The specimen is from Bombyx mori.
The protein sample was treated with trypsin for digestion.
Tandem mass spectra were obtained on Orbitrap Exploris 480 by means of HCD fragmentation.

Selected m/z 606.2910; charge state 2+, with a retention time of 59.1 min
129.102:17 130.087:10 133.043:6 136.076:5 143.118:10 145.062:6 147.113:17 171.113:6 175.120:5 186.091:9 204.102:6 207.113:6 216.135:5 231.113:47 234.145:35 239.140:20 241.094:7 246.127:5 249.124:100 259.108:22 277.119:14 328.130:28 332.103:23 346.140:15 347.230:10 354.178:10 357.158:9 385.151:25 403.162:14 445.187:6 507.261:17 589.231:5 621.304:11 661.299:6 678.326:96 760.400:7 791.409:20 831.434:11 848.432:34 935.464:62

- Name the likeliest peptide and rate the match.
  1. EFSGLGNC[Carbamidomethyl]ISK - 99%

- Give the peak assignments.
  y1 = 147.113 | y2 = 234.145 | y3 = 347.230 | y4 = 507.261 | y5 = 621.304 | y6 = 678.326 | y7 = 791.409 | y8 = 848.432 | y9 = 935.464 | b2 = 277.119 | y1-H2O = 129.102 | y1-NH3 = 130.087 | y2-H2O = 216.135 | y6-NH3 = 661.299 | b2-H2O = 259.108 | b3-H2O = 346.140 | b4-H2O = 403.162 | a2 = 249.124 | internal-GL-CO = 143.118 | internal-SG = 145.062 | internal-GL = 171.113 | internal-GNC[Carbamidomethyl] = 332.103 | internal-LGNC[Carbamidomethyl] = 445.187 | immonium C(cam) = 133.043

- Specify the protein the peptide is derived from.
  ADP/ATP translocase (ANT, Q86PG2), residues 155 to 165.

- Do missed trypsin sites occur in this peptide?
  No.

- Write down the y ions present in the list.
  y1, y2, y3, y4, y5, y6, y7, y8 and y9.

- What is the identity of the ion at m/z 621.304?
  Peak at m/z 621.304, assigned y5: the last 5 residues (NCISK), charge 1+.